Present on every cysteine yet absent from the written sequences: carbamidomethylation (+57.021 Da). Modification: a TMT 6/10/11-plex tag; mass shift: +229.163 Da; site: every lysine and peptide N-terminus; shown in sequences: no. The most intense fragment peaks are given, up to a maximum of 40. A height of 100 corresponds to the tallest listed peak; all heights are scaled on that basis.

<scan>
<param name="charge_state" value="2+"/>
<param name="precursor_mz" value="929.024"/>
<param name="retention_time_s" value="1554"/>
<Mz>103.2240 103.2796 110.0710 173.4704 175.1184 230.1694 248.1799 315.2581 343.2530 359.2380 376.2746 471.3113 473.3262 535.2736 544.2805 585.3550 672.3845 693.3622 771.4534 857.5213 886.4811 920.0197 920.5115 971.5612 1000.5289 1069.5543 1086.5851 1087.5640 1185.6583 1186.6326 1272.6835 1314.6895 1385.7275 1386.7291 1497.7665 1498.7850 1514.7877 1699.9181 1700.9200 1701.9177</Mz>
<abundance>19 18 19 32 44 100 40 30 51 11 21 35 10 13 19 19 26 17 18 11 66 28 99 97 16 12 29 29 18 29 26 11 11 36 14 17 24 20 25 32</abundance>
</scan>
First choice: LQNSVDNSVQALALR (secure)
PTMs: only the fixed ones; Molecular formula: C76[13C]4H138N23[15N]O26; Calculated mass: 1856.0319 Da; Bonds covered: 13 of 14; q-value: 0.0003; Protein: Putative TATA binding protein interacting protein (CTHT_0027780, G0S784); Species: Chaetomium thermophilum; Order taken from the database: A13-L14
Marked peaks: {"y1": 175.1184, "intact tag": 230.1694, "a1": 315.2581, "b1": 343.2530, "y3": 359.2380, "b2": 471.3113, "b3": 585.3550, "b4": 672.3845, "b5": 771.4534, "y8": 857.5213, "b6": 886.4811, "precursor-H2O^2+": 920.0197, "precursor-NH3^2+": 920.5115, "y9": 971.5612, "b7": 1000.5289, "b8-H2O": 1069.5543, "y10": 1086.5851, "b8": 1087.5640, "y11": 1185.6583, "b9": 1186.6326, "y12": 1272.6835, "b10": 1314.6895, "b11": 1385.7275, "y13": 1386.7291, "y14-NH3": 1497.7665, "b12": 1498.7850, "y14": 1514.7877}

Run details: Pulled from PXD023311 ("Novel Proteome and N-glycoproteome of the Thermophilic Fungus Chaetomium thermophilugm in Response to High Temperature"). Species sampled: Thermochaetoides thermophila. Sample details: strain: CGMCC 3.17990; material: mycelium; medium: CCM medium; time: 3 days growth; temperature: 30, 50 and 55 °C mixed in one TMT set; fraction: 13. Digestion: trypsin. The mass spectrometer used was Q Exactive Plus, with HCD as the fragmentation method.